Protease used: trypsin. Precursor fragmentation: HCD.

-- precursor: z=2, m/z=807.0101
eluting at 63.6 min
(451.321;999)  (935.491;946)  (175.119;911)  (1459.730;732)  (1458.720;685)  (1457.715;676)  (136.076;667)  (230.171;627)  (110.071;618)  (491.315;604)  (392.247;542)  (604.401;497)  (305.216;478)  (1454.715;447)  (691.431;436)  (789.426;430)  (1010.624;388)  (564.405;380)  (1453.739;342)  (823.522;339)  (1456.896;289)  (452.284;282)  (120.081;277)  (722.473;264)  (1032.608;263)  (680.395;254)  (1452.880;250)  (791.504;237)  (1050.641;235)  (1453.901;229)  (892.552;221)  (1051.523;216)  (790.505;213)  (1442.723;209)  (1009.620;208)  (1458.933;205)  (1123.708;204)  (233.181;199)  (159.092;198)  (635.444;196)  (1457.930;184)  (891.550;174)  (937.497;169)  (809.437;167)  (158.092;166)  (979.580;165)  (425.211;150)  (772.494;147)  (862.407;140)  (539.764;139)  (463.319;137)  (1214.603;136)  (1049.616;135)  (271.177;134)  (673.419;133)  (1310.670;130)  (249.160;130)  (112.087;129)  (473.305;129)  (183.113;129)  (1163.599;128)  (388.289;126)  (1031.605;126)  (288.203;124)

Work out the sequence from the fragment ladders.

The precursor at m/z 807.0101, charge 2+, has a neutral mass of 1612.006 Da.

y series from the C-terminal end, starting value H2O + H+ (19.018):
y1 451.321: +432.303 = K(+304.21)
y2 564.405: +113.084 = L/I
y3 635.444: +71.039 = A
y4 722.473: +87.029 = S
y5 823.522: +101.049 = T
y ion 1009.620: +186.098 = perhaps W, or S + V (order unknown)
MH+ exceeds the last y ion by 603.39, corresponding to a gap (residues unknown)

For the b series, read from the N-terminus and start from a proton (1.007):
b1 392.247: +391.240 = S with the terminal +304.21
b2 491.315: +99.068 = V
b3 604.401: +113.086 = L/I
b4 691.431: +87.030 = S
b5 790.505: +99.074 = V
b6 891.550: +101.045 = T
b8 1049.616: +158.066 = perhaps A + S, or G + T (order unknown)
Delta (MH+ - H2O - last b): 545.39 = perhaps K(+304.21) + L/I (order unknown)

So the match is [TMTpro]-SVISVTSALK[TMTpro], and its mass works out to 1612.006 Da. Caveat: nothing in these steps tells L from I.

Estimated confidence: 99%
Peaks accounted for:
305.216	cleaved tag
392.247	b1
451.321	y1
463.319	a2
473.305	b2-H2O
491.315	b2
564.405	y2
604.401	b3
635.444	y3
673.419	b4-H2O
691.431	b4
722.473	y4
772.494	b5-H2O
790.505	b5
823.522	y5
891.550	b6
1009.620	y7
1031.605	b8-H2O
1049.616	b8
Likely also present: [TMTpro]-FIDEQNYILR/2 at m/z 807.95, with y1 175.119, y2 288.203, b3 680.395, b4 809.437, y7 935.491, b5 937.497, b7 1214.603